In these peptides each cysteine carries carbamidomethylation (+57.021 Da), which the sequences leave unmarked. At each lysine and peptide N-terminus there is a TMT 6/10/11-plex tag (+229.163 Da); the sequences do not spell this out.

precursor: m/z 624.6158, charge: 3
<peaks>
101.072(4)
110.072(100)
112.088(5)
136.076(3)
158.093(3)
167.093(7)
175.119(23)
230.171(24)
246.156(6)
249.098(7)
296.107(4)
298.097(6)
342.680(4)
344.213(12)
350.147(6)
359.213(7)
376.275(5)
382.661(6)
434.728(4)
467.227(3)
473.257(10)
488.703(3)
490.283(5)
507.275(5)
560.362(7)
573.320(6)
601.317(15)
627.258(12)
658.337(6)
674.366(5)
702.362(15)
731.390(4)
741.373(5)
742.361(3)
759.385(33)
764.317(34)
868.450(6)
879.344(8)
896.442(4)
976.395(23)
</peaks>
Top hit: ENQTGHPDHCYER - 99%
Share of listed intensity explained: 84% | Bond coverage: 11 of 12 | Protein: Tudor domain-containing protein 3 (Tdrd3, Q91W18) | Residues: 537-549 | Organism: Mus musculus | Observed mass: 1870.826 Da | Residues whose order the peaks leave open: Y11-E12
Peak labels:
| m/z | ion |
|---|---|
| 110.072 | immonium H |
| 764.317 | y5+ |
| 759.385 | b5+ |
| 230.171 | cleaved tag |
| 175.119 | y1+ |
| 976.395 | y7+ |
| 601.317 | b3+ |
| 702.362 | b4+ |
| 627.258 | y4+ |
| 473.257 | b2+ |
| 879.344 | y6+ |
| 359.213 | b1+ |
| 382.661 | y5++ |
| 573.320 | a3+ |
| 868.450 | a6+ |
| 350.147 | internal HPD |
| 298.097 | internal HC |
| 741.373 | b5-H2O+ |
| 112.088 | immonium R-NH3 |
| 674.366 | a4+ |
| 731.390 | a5+ |
| 896.442 | b6+ |
| 101.072 | immonium Q |
| 742.361 | b5-NH3+ |
| 136.076 | immonium Y |
| 158.093 | y1-NH3+ |
| 467.227 | y3+ |
| 488.703 | y7++ |

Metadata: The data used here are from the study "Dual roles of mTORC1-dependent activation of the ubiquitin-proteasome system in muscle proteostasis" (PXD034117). Organism(s): Mus musculus. Experimental condition: material: skeletal muscle. Digestion enzyme: trypsin. The data come from Q Exactive HF.